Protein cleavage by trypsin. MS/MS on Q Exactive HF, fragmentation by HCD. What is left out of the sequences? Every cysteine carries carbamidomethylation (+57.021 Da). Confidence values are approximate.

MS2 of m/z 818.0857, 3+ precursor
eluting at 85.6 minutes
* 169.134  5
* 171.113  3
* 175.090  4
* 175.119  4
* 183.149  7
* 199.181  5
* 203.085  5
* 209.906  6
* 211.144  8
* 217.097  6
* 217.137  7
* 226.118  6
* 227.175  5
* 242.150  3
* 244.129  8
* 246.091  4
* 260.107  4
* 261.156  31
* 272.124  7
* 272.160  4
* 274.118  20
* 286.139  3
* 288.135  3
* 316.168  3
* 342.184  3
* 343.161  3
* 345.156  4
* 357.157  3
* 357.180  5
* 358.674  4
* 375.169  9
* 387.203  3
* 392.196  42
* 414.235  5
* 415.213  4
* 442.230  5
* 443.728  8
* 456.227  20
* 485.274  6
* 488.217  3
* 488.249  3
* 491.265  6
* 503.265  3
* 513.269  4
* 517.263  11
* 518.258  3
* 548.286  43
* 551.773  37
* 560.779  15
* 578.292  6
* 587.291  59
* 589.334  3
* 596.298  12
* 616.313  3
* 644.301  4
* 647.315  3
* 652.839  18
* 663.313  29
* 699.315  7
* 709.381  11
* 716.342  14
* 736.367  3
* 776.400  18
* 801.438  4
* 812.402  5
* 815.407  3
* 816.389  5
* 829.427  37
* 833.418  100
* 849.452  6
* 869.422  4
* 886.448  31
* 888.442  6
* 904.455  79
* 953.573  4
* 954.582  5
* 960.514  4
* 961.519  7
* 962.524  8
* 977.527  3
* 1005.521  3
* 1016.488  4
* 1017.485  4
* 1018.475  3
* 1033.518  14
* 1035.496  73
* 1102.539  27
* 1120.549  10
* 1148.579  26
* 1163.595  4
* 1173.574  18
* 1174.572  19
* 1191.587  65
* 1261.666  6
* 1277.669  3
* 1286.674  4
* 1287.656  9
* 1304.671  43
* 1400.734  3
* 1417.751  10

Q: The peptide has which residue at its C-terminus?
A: K (lysine).

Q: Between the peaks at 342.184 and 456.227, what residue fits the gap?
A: The step is 114.043; asparagine (N) has residue mass 114.043 and matches it.

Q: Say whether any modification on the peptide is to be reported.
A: No modifications to list.

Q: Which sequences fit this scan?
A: PLMNPYLGFSALLMAGLDGVMNK
Assignment confidence: 0.99

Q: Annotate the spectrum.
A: 171.113 is internal LG, 175.090 is internal MA-CO, 183.149 is a2, 199.181 is internal LL-CO, 203.085 is internal MA, 211.144 is b2, 227.175 is internal LL, 242.150 is internal AGL, 244.129 is y2-NH3, 246.091 is internal MN, 260.107 is internal MAG, 261.156 is y2, 272.124 is internal DGV, 272.160 is internal SAL, 286.139 is internal GLD, 288.135 is internal GVM, 316.168 is internal LMA, 342.184 is b3, 343.161 is internal GLDG, 357.180 is internal AGLD, 375.169 is y3-NH3, 392.196 is y3, 443.728 is y9-H2O²⁺, 456.227 is b4, 488.249 is internal NPYL, 491.265 is y4, 548.286 is y5, 663.313 is y6, 699.315 is b6-NH3, 716.342 is b6, 776.400 is y7, 801.438 is a7, 815.407 is y8-H2O, 816.389 is y8-NH3, 829.427 is b7, 833.418 is y8, 869.422 is b8-NH3, 886.448 is b8, 904.455 is y9, 1005.521 is a9, 1016.488 is b9-NH3, 1017.485 is y10-H2O, 1018.475 is y10-NH3, 1033.518 is b9, 1035.496 is y10, 1102.539 is b10-H2O, 1120.549 is b10, 1148.579 is y11, 1163.595 is a11, 1173.574 is b11-H2O, 1174.572 is b11-H2O iso1, 1191.587 is b11, 1261.666 is y12, 1304.671 is b12, 1400.734 is b13-NH3, 1417.751 is b13